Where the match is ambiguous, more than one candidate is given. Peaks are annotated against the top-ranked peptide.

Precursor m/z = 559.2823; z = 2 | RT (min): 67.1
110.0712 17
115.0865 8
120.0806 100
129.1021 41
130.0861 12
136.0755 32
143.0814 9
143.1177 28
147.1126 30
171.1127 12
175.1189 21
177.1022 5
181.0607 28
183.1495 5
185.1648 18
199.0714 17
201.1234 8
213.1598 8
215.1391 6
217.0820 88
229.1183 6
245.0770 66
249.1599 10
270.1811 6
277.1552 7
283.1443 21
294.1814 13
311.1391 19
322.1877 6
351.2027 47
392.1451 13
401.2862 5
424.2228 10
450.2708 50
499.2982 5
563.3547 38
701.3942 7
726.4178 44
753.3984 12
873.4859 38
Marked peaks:
F immonium 120.0806
y1-18 129.1021
y1-17 130.0861
Y immonium 136.0755
y1 147.1126
internal IV-28 185.1648
internal IV 213.1598
a2 217.0820
b2 245.0770
internal IVG 270.1811
y2-17 277.1552
internal FY-28 283.1443
y2 294.1814
internal FY 311.1391
y3 351.2027
b3 392.1451
internal FYI 424.2228
y4 450.2708
y5 563.3547
y6 726.4178
y7 873.4859
Best hit: DEFYIVGFK (near certain, 99%)
PTMs: none
Formula: C55H76N10O15
Precursor error: +0.8 ppm
Matched intensity: 77%
Backbone bonds with an ion: 7 of 8
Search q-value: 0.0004
Precursor neutral mass: 1116.550 Da

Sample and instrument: Digestion: trypsin. The fragmentation method was HCD, and the measurements were made on Orbitrap Exploris 480.